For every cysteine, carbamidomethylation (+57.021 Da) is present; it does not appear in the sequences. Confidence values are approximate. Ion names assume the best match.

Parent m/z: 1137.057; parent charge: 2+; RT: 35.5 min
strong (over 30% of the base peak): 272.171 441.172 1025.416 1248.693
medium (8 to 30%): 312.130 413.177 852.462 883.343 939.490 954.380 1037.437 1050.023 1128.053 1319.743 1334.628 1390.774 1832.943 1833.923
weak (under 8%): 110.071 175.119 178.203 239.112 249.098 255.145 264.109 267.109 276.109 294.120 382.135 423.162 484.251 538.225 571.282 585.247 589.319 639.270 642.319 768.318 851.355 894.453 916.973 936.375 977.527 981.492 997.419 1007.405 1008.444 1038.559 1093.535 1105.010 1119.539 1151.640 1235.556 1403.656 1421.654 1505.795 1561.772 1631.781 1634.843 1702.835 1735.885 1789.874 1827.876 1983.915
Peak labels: y1 = 175.119, y2 = 272.171, y4 = 484.251, y5 = 571.282, y6 = 642.319, y8 = 852.462, y9 = 939.490, y10 = 1038.559, y11 = 1151.640, y12 = 1248.693, y13 = 1319.743, y14 = 1390.774, y15 = 1505.795, y16 = 1634.843, y17 = 1735.885, y18 = 1832.943, y18(2+) = 916.973, y19(2+) = 981.492, y20(2+) = 1050.023, y21(2+) = 1093.535, b3 = 312.130, b4 = 441.172, b5 = 538.225, b6 = 639.270, b7 = 768.318, b8 = 883.343, b9 = 954.380, b10 = 1025.416, b12 = 1235.556, b13 = 1334.628, b14 = 1421.654, b16 = 1631.781, b17 = 1702.835, b18 = 1789.874, y2-17 = 255.145, b3-18 = 294.120, b4-18 = 423.162, b9-18 = 936.375, b10-18 = 1007.405, b14-18 = 1403.656, b20-18 = 1983.915, a4 = 413.177, a10 = 997.419, prec-18(2+) = 1128.053, internal-HE-28 = 239.112, internal-HE-18 = 249.098, internal-HE = 267.109, internal-PTEDAA = 585.247, H immonium = 110.071
Proposed sequence: SSHEPTEDAAPIVSPLASPDPR
Certainty: secure
Next best: -
Modifications: none; Calculated monoisotopic mass: 2272.0972 Da; Intensity explained: 90%; Bonds covered: 19 of 21; Stretches of unproven order: P15-L16, P19-D20

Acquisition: Sample conditions: run type: standard. Fragmentation technique: HCD. The peptides are synthetic standards.